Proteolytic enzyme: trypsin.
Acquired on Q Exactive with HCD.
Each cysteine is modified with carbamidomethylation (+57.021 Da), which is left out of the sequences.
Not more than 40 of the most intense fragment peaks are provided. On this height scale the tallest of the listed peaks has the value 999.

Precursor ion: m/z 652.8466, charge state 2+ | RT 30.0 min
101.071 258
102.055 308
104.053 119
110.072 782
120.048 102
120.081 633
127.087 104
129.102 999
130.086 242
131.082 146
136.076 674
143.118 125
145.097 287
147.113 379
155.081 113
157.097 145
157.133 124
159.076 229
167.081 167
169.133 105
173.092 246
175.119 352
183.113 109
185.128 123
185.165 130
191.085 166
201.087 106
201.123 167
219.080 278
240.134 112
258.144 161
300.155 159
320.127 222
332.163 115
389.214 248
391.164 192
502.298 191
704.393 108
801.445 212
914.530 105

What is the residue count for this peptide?
A total of 12 residues.

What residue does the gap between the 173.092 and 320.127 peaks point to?
Subtraction gives 147.035, which matches the residue mass of methionine (M) with oxidation (147.035).

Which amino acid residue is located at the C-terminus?
Lysine (K)

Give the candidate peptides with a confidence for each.
TAM(ox)AIDAIINQK
ID confidence: very high, 99%

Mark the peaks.
101.071 (imm. Q); 104.053 (imm. M); 129.102 (y1-H2O); 130.086 (y1-NH3); 145.097 (a2); 147.113 (y1); 155.081 (b2-H2O); 173.092 (b2); 258.144 (y2-NH3); 300.155 (internal-AID); 320.127 (b3); 332.163 (internal-M(ox)AI); 389.214 (y3); 391.164 (b4); 502.298 (y4); 801.445 (y7); 914.530 (y8)